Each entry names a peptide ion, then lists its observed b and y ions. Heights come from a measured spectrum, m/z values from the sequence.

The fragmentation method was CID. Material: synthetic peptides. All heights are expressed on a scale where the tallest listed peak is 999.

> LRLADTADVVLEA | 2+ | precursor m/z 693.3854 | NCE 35
219.098 | 30 = y2
270.192 | 10 = b2
332.182 | 90 = y3
431.250 | 60 = y4
454.314 | 20 = b4
478.264 | 40 = b9(2+)
527.798 | 230 = b10(2+)
530.318 | 30 = y5
569.341 | 40 = b5
584.340 | 280 = b11(2+)
636.843 | 20 = y12(2+)
645.345 | 50 = y6
648.862 | 999 = b12(2+)
670.388 | 50 = b6
741.425 | 40 = b7
817.430 | 10 = y8
856.452 | 40 = b8
955.521 | 240 = b9
1054.589 | 480 = b10
1167.673 | 320 = b11

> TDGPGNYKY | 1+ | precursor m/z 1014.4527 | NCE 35
473.239 | 20 = y3
542.221 | 30 = b6
587.282 | 20 = y4
644.304 | 20 = y5
705.284 | 100 = b7
741.357 | 80 = y6
798.378 | 999 = y7
833.379 | 90 = b8
913.405 | 10 = y8

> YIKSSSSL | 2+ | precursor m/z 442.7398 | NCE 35
132.102 | 20 = y1
219.134 | 50 = y2
277.155 | 280 = b2
306.166 | 10 = y3
377.193 | 50 = b7(2+)
405.250 | 20 = b3
480.230 | 40 = y5
579.314 | 20 = b5
608.325 | 999 = y6
666.346 | 60 = b6
721.409 | 40 = y7
753.378 | 130 = b7

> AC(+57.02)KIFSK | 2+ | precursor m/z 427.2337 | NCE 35
147.113 | 80 = y1
232.075 | 290 = b2
234.145 | 130 = y2
311.700 | 40 = y5(2+)
360.170 | 80 = b3
381.213 | 559 = y3
391.715 | 749 = y6(2+)
473.254 | 160 = b4
494.297 | 500 = y4
620.323 | 160 = b5
622.392 | 999 = y5
707.354 | 150 = b6
782.423 | 40 = y6

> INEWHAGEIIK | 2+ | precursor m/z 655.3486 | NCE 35
228.134 | 150 = b2
260.197 | 80 = y2
280.176 | 20 = y5(2+)
315.695 | 20 = y6(2+)
357.177 | 270 = b3
373.281 | 140 = y3
384.224 | 50 = y7(2+)
469.212 | 50 = b8(2+)
477.264 | 190 = y8(2+)
502.324 | 90 = y4
525.754 | 60 = b9(2+)
541.785 | 410 = y9(2+)
543.256 | 110 = b4
559.345 | 420 = y5
582.296 | 20 = b10(2+)
598.807 | 689 = y10(2+)
630.382 | 629 = y6
680.315 | 200 = b5
751.352 | 270 = b6
767.441 | 999 = y7
808.374 | 160 = b7
937.416 | 310 = b8
953.520 | 659 = y8
1050.500 | 370 = b9
1082.563 | 450 = y9
1163.584 | 490 = b10
1196.606 | 20 = y10

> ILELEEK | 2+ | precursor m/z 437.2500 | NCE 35
147.113 | 10 = y1
227.175 | 310 = b2
276.155 | 50 = y2
356.218 | 60 = b3
380.708 | 30 = y6(2+)
405.198 | 50 = y3
469.302 | 20 = b4
518.282 | 110 = y4
598.345 | 70 = b5
647.325 | 999 = y5
727.387 | 20 = b6
760.409 | 160 = y6

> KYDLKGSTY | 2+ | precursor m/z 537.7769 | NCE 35
182.081 | 170 = y1
283.129 | 90 = y2
292.166 | 70 = b2
334.684 | 10 = y6(2+)
353.200 | 10 = b6(2+)
392.198 | 40 = y7(2+)
396.716 | 10 = b7(2+)
407.193 | 190 = b3
427.182 | 20 = y4
447.240 | 110 = b8(2+)
520.277 | 619 = b4
555.277 | 140 = y5
648.372 | 180 = b5
668.361 | 460 = y6
705.393 | 110 = b6
783.388 | 589 = y7
792.425 | 90 = b7
893.473 | 80 = b8
946.452 | 999 = y8

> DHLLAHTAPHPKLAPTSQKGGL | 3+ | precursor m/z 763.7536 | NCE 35
240.134 | 11 = b4(2+)
253.093 | 230 = b2
366.177 | 425 = b3
374.240 | 92 = y4
479.261 | 161 = b4
486.280 | 23 = y10(2+)
502.298 | 23 = y5
547.281 | 69 = b10(2+)
550.298 | 276 = b5
589.330 | 57 = y6
595.807 | 23 = b11(2+)
598.854 | 608 = y12(2+)
659.854 | 92 = b12(2+)
667.383 | 69 = y13(2+)
687.357 | 126 = b6
690.378 | 34 = y7
715.909 | 322 = y14(2+)
751.915 | 872 = b14(2+)
787.431 | 425 = y8
788.405 | 230 = b7
800.441 | 23 = b15(2+)
801.952 | 287 = y16(2+)
850.965 | 57 = b16(2+)
858.468 | 184 = y9
859.442 | 241 = b8
870.481 | 850 = y17(2+)
894.481 | 69 = b17(2+)
906.000 | 895 = y18(2+)
958.510 | 413 = b18(2+)
962.542 | 999 = y19(2+)
971.552 | 172 = y10
1019.084 | 643 = y20(2+)
1022.558 | 46 = b19(2+)
1079.579 | 23 = b21(2+)
1093.554 | 379 = b10
1099.647 | 23 = y11
1196.700 | 172 = y12
1430.811 | 57 = y14
1431.786 | 34 = b13

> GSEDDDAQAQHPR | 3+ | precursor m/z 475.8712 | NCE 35
145.061 | 60 = b2
175.119 | 24 = y1
205.119 | 24 = y3(2+)
269.148 | 24 = y4(2+)
272.172 | 72 = y2
274.103 | 36 = b3
304.667 | 156 = y5(2+)
368.696 | 120 = y6(2+)
389.130 | 72 = b4
404.215 | 313 = y7(2+)
409.231 | 72 = y3
461.728 | 180 = y8(2+)
504.157 | 36 = b5
519.242 | 301 = y9(2+)
537.289 | 48 = y4
576.755 | 927 = y10(2+)
577.721 | 795 = b11(2+)
608.326 | 72 = y5
619.184 | 48 = b6
626.247 | 24 = b12(2+)
641.276 | 999 = y11(2+)
690.221 | 12 = b7

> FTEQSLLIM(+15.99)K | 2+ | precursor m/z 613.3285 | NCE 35
249.123 | 261 = b2
294.148 | 384 = y2
360.720 | 184 = y6(2+)
378.166 | 92 = b3
407.232 | 707 = y3
424.749 | 15 = y7(2+)
489.270 | 292 = y8(2+)
506.225 | 307 = b4
520.316 | 999 = y4
593.257 | 138 = b5
633.400 | 338 = y5
706.341 | 277 = b6
720.432 | 830 = y6
819.425 | 338 = b7
848.491 | 584 = y7
932.509 | 230 = b8
977.534 | 938 = y8
1078.581 | 92 = y9
1079.544 | 246 = b9

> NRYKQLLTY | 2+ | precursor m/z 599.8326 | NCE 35
182.081 | 71 = y1
271.151 | 157 = b2
283.129 | 514 = y2
345.688 | 14 = b5(2+)
396.213 | 143 = y3
402.230 | 185 = b6(2+)
434.215 | 128 = b3
458.772 | 500 = b7(2+)
509.297 | 728 = y4
542.811 | 14 = y8(2+)
562.310 | 342 = b4
637.356 | 57 = y5
690.368 | 314 = b5
765.451 | 29 = y6
803.452 | 428 = b6
916.536 | 999 = b7
928.514 | 71 = y7